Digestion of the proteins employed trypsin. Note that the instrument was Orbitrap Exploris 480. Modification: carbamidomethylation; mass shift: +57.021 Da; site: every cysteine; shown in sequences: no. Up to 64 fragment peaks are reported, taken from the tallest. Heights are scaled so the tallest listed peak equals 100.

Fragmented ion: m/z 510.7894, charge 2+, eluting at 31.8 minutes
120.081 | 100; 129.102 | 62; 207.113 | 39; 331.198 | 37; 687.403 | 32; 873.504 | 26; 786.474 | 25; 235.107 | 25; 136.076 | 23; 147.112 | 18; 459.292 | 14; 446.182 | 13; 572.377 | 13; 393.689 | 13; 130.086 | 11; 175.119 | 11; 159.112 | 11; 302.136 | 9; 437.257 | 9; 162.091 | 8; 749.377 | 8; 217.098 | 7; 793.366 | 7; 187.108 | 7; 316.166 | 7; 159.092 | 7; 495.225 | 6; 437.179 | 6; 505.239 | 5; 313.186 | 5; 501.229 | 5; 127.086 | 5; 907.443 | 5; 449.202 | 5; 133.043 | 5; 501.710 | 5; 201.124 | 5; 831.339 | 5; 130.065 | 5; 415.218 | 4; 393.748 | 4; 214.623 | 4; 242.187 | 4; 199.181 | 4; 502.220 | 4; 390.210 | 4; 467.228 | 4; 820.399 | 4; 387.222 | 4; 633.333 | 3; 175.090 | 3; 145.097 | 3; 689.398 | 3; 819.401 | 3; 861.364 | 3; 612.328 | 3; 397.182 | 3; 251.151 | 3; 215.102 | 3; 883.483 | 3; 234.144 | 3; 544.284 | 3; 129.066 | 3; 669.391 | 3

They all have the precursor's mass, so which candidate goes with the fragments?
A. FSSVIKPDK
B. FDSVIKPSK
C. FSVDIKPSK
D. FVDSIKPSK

Answer C: FSVDIKPSK. Matched b and y fragment ions: 5 for A, 8 for B, 11 for C and 8 for D.

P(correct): 99%
What each peak is:
147.112 y1
234.144 y2
331.198 y3
459.292 y4
572.377 y5
687.403 y6
786.474 y7
873.504 y8
437.257 y8++
235.107 b2
449.202 b4
129.102 y1-H2O
130.086 y1-NH3
313.186 y3-H2O
669.391 y6-H2O
217.098 b2-H2O
316.166 b3-H2O
207.113 a2
159.112 int SV-CO
187.108 int SV
215.102 int VD
242.187 int IK
302.136 int SVD
415.218 int SVDI
120.081 Imm-F